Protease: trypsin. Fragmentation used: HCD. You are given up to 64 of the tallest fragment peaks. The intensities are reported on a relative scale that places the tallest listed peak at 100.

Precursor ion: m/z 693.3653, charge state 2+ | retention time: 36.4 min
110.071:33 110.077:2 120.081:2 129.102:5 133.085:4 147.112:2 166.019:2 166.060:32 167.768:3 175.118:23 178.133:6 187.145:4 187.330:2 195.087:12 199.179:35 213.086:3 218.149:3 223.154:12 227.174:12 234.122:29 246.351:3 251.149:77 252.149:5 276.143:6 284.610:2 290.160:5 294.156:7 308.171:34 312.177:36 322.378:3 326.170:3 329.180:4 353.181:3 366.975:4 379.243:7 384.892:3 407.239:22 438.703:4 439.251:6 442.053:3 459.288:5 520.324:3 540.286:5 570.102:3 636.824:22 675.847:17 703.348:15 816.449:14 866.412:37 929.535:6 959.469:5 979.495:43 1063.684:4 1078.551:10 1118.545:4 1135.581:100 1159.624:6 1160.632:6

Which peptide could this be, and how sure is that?
IHGVLYYVEHR
Match probability: 99%

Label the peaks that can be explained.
{"y1": 175.118, "y2": 312.177, "y4": 540.286, "y5": 703.348, "y6": 866.412, "y7": 979.495, "y9": 1135.581, "y10^2+": 636.824, "b2": 251.149, "b3": 308.171, "b4": 407.239, "b5": 520.324, "b3-H2O": 290.160, "a2": 223.154, "a4": 379.243, "internal-HG": 195.087, "internal-HGV": 294.156, "imm(H)": 110.071}

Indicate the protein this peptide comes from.
Prolyl endopeptidase-like (PREPL, Q4J6C6), residues 296 to 306.

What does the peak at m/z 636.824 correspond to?
m/z 636.824 is labelled y10^2+, which refers to the last 10 residues (HGVLYYVEHR), charge 2+.

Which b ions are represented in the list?
b2, b3, b4 and b5.